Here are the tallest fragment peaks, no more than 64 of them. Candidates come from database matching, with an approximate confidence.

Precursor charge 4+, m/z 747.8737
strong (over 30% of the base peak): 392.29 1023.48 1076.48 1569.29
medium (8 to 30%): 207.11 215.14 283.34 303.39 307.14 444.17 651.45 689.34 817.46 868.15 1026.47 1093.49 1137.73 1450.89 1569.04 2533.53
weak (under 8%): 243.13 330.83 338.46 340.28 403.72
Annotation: y(2) 307.14 | y(8) 1023.48 | b(2) 243.13 | b(10) 1093.49 | b(6)-H2O 689.34 | b(10)-NH3 1076.48 | a(2) 215.14
Best candidate: ELAQQHDVDGFLVGGASLKPEFTEIC[Carbamidomethyl]K - tentative
Observed mass: 2987.466 Da

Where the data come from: Sample source (organism): Schistosoma mansoni. The sample: material: esophageal fragment of adult worm; time: adult, 45 days after mouse infection. Digestion enzyme: trypsin. Acquired on Q Exactive HF.